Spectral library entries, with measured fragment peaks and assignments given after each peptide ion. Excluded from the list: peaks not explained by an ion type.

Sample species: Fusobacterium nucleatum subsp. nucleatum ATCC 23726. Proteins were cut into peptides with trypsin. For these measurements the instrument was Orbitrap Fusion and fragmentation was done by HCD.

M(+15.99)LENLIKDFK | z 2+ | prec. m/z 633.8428
120.081 | 18 "immonium F"
129.102 | 62 "y1-H2O+"
130.086 | 22 "y1-NH3+"
147.113 | 52 "y1+"
197.129 | 22 "b2-CH4SO+"
233.132 | 100 "a2+"
261.128 | 40 "b2+"
294.182 | 93 "y2+"
390.169 | 25 "b3+"
409.210 | 31 "y3+"
537.304 | 40 "y4+"
553.297 | 11 "b5-CH4SO+"
601.841 | 18 "precursor-CH4SO++"
617.304 | 21 "b5+"
650.389 | 31 "y5+"
763.475 | 12 "y6+"
877.514 | 34 "y7+"
909.508 | 17 "b8-CH4SO+"
973.494 | 17 "b8+"
988.537 | 13 "y8-H2O+"
989.540 | 17 "y8-NH3+"
1006.557 | 41 "y8+"
1119.640 | 11 "y9+"
Certainty: 0.99

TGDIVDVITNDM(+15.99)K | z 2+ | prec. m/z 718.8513
129.102 | 4 "y1-H2O+"
159.076 | 10 "b2+"
201.123 | 14 "internal DI-CO"
215.102 | 4 "internal VD"
229.118 | 4 "internal DI"
230.150 | 4 "y2-CH4SO+"
256.093 | 4 "b3-H2O+"
274.104 | 100 "b3+"
294.149 | 12 "y2+"
314.174 | 4 "internal VDV"
331.126 | 4 "internal TND"
345.177 | 4 "y3-CH4SO+"
359.193 | 25 "a4+"
387.188 | 16 "b4+"
409.176 | 6 "y3+"
444.210 | 3 "internal ITND"
458.261 | 4 "a5+"
486.254 | 4 "b5+"
523.221 | 8 "y4+"
560.269 | 19 "y5-CH4SO+"
601.287 | 5 "b6+"
624.268 | 21 "y5+"
673.351 | 16 "y6-CH4SO+"
737.352 | 14 "y6+"
772.419 | 8 "y7-CH4SO+"
836.422 | 7 "y7+"
887.448 | 23 "y8-CH4SO+"
951.444 | 18 "y8+"
986.514 | 17 "y9-CH4SO+"
1050.509 | 12 "y9+"
Certainty: 0.99

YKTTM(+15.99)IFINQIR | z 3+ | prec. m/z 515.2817
136.075 | 23 "immonium Y"
158.092 | 4 "y1-NH3+"
175.118 | 20 "y1+"
243.109 | 9 "internal NQ"
288.204 | 9 "y2+"
292.165 | 5 "b2+"
321.152 | 8 "b5++"
350.140 | 7 "internal TTM(+15.99)"
356.193 | 9 "internal INQ"
399.234 | 5 "y3-NH3+"
416.261 | 14 "y3+"
463.223 | 7 "internal TTM(+15.99)I"
513.278 | 15 "y4-NH3+"
530.306 | 92 "y4+"
577.298 | 17 "b5-CH4SO+"
623.289 | 6 "b5-H2O+"
626.360 | 8 "y5-NH3+"
641.299 | 24 "b5+"
643.389 | 100 "y5+"
690.381 | 9 "b6-CH4SO+"
726.384 | 7 "a6+"
736.376 | 5 "b6-H2O+"
754.382 | 23 "b6+"
773.429 | 4 "y6-NH3+"
790.457 | 45 "y6+"
837.450 | 5 "b7-CH4SO+"
901.451 | 7 "b7+"
Certainty: 0.99